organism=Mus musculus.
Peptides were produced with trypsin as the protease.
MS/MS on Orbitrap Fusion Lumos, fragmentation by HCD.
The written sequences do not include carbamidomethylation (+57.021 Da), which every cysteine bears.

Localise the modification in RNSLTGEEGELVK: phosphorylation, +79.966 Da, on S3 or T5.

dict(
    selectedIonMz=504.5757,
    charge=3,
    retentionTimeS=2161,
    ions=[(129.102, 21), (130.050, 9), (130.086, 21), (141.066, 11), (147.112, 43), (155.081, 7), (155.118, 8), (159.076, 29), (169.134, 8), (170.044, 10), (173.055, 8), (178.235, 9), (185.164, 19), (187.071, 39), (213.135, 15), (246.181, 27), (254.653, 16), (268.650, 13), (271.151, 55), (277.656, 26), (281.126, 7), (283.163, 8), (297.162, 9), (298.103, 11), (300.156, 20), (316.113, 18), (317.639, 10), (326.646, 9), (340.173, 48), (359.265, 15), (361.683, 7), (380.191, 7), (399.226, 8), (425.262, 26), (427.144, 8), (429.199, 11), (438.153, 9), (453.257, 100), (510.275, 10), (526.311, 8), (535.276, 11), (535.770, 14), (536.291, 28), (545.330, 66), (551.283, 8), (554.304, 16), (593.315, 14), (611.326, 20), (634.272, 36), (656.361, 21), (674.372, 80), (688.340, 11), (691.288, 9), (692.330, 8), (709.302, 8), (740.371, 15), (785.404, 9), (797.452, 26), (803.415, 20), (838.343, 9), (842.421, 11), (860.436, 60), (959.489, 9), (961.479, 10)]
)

There is a fit between b3 at 438.153 and y9 at 961.479 and S3, and none between b3 at 438.153 and y9 at 961.479 and T5. The site is S3, that is, RNS[+79.9663]LTGEEGELVK.

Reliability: near certain
Assigned peaks:
- b4-H3PO4, 453.26
- y6, 674.37
- y5, 545.33
- y8, 860.44
- b2, 271.15
- b3-H3PO4, 340.17
- y1, 147.11
- GE internal, 187.07
- b5-H2O, 634.27
- TG internal, 159.08
- y2, 246.18
- b5-H3PO4^2, 277.66
- y6-H2O, 656.36
- y1-NH3, 130.09
- y1-H2O, 129.10
- GEL internal, 300.16
- y7, 803.42
- b6-H3PO4, 611.33
- GEE internal, 316.11
- b5-H3PO4, 554.30
- b7-H3PO4, 740.37
- y3, 359.27
- GEE-H2O internal, 298.10
- TG-H2O internal, 141.07
- y8-H2O, 842.42
- EGEL internal, 429.20
- y9, 961.48
- b5-H2O^2, 317.64
- y7-H2O, 785.40
- b7, 838.34
- b3, 438.15
- b6-H2O, 691.29
- b5^2, 326.65
- GELV internal, 399.23
- b6, 709.30